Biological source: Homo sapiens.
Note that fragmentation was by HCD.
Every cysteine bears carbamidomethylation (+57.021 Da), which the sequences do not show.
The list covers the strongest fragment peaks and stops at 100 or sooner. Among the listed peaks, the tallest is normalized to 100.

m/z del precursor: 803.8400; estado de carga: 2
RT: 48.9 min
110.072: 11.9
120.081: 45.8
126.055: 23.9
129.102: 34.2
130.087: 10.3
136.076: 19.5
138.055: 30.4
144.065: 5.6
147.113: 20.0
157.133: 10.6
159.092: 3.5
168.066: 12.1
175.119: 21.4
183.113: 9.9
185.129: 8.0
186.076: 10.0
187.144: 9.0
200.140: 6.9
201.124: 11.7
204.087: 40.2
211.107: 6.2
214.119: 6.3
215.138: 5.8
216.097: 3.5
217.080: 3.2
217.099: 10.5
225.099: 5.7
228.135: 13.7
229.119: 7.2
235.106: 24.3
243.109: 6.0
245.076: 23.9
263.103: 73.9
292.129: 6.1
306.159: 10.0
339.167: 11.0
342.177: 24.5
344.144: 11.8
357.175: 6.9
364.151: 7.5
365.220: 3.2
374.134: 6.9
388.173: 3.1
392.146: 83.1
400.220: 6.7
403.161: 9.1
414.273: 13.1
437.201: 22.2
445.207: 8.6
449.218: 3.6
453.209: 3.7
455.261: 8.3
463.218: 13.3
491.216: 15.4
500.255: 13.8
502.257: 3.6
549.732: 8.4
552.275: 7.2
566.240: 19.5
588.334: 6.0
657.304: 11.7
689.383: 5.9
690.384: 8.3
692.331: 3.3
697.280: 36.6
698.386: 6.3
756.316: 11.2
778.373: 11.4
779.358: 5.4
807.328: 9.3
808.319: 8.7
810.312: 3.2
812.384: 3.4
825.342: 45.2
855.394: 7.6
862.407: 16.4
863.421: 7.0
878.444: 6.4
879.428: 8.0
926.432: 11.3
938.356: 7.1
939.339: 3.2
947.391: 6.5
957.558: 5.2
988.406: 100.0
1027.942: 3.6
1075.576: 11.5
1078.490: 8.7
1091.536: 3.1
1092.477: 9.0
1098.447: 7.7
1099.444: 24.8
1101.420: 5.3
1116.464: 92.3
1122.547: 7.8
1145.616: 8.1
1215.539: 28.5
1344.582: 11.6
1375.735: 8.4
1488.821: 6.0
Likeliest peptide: FDEVQYQMEMMR, probability 0.99
Theoretical neutral mass: 1605.6626 Da
Share of listed intensity explained: 58%
Bond coverage: 10 of 11
Protein: Eukaryotic translation initiation factor 3 subunit H (EIF3H, O15372)
Residues: 94-105
Taxon: Homo sapiens
Order not fixed by the main ion series: F1-D2
Explained peaks: 175.119 y1+, 306.159 y2+, 437.201 y3+, 566.240 y4+, 697.280 y5+, 825.342 y6+, 988.406 y7+, 1116.464 y8+, 1215.539 y9+, 1344.582 y10+, 263.103 b2+, 392.146 b3+, 491.216 b4+, 807.328 y6-H2O+, 808.319 y6-NH3+, 1098.447 y8-H2O+, 1099.444 y8-NH3+, 549.732 y8-H2O++, 374.134 b3-H2O+, 235.106 a2+, 364.151 a3+, 463.218 a4+, 200.140 int. VQ-CO, 201.124 int. EV-CO, 211.107 int. EV-H2O, 217.080 int. DE-CO, 228.135 int. VQ, 229.119 int. EV, 245.076 int. DE, 292.129 int. QY, 339.167 int. EVQ-H2O, 344.144 int. DEV, 357.175 int. EVQ, 120.081 Imm-F, 136.076 Imm-Y